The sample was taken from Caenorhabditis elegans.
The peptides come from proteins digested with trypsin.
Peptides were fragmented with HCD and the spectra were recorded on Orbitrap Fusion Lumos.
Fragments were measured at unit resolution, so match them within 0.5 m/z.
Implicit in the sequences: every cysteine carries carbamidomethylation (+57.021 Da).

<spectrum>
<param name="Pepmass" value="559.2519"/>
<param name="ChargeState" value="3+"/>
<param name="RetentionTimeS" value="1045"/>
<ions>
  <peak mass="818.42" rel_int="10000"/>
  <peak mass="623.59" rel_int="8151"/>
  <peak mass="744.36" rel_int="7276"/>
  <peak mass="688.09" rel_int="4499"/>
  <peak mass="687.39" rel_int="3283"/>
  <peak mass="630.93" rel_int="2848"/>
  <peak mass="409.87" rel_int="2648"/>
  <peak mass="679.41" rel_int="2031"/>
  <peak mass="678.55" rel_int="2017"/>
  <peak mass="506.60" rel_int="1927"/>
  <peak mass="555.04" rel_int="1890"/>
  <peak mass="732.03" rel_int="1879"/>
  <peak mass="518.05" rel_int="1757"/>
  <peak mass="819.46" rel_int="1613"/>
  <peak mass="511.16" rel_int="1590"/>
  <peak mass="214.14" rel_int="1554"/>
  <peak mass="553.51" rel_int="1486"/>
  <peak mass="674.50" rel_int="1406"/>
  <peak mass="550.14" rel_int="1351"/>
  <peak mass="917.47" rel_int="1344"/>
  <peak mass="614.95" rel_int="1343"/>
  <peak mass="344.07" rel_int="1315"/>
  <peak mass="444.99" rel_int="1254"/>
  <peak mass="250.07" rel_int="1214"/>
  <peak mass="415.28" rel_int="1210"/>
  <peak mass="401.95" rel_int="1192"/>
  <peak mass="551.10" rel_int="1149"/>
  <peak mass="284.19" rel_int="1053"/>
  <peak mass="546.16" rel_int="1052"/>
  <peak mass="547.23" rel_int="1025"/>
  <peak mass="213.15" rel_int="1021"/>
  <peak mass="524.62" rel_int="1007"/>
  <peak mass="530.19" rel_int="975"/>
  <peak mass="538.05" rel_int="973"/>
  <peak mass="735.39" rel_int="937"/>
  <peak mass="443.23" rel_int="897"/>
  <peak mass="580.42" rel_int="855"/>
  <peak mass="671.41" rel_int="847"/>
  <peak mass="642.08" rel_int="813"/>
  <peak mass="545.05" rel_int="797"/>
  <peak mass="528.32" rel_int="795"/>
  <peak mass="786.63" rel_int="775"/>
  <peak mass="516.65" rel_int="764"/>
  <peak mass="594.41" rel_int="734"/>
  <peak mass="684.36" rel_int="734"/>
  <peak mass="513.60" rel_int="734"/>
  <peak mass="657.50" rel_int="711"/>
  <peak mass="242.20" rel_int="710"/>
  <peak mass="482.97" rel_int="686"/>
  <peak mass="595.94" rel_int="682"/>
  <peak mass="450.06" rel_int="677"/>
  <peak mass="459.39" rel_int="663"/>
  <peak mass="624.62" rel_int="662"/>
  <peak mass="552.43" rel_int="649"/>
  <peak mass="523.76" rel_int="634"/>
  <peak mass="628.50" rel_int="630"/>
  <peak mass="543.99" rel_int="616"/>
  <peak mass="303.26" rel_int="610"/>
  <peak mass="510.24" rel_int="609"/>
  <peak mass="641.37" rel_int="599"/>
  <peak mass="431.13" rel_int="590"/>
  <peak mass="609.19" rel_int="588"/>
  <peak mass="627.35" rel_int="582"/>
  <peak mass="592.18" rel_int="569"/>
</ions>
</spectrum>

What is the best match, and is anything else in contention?
  NVDSPDMVPECEKR (prob. 99%)

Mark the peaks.
b2 214.14, y2 303.26, y6^2 409.87, y7^2 459.39, parent-18^3 553.51, y4 592.18, y10^2 630.93, y11^2 674.50, b12^2 687.39, y12^2 732.03, y6 818.42, y6 iso1 819.46, y7 917.47

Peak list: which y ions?
y2, y4, y6, y7, y10, y11 and y12.

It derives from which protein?
Golgi apparatus protein 1 homolog (F14E5.2, Q19459), residues 472 to 485.